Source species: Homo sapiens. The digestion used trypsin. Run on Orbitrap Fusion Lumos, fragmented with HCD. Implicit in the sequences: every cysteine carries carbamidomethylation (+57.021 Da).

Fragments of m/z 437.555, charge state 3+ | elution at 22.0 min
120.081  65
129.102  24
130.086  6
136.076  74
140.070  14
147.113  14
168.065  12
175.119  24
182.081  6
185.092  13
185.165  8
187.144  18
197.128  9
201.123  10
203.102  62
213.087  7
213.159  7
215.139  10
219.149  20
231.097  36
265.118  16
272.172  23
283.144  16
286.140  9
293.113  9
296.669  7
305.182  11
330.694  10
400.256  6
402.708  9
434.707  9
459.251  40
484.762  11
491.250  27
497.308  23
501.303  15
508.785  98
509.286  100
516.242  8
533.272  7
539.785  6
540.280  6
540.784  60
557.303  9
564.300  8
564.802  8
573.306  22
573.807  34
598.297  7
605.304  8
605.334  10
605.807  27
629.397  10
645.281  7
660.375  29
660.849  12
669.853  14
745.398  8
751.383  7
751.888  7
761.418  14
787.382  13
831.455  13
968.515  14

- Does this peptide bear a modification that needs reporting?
  Yes. On the peptide: oxidation on M5.

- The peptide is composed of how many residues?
  Residues: 10.

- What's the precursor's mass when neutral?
  1309.643 Da; that is (m/z − 1.00728) times 3.

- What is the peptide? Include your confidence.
  TEVLM[Oxidation]ENFRR
Confidence: very strong
Competing matches: none close

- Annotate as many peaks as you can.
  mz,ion
120.081,immonium F
175.119,y1
203.102,a2
213.087,b2-H2O
231.097,b2
296.669,y4++
402.708,y6-CH4SO++
434.707,y6++
459.251,y7-CH4SO++
491.250,y7++
508.785,y8-CH4SO++
509.286,y8-CH4SO++ isotope
540.784,y8++
573.306,y9-CH4SO++
605.304,y9++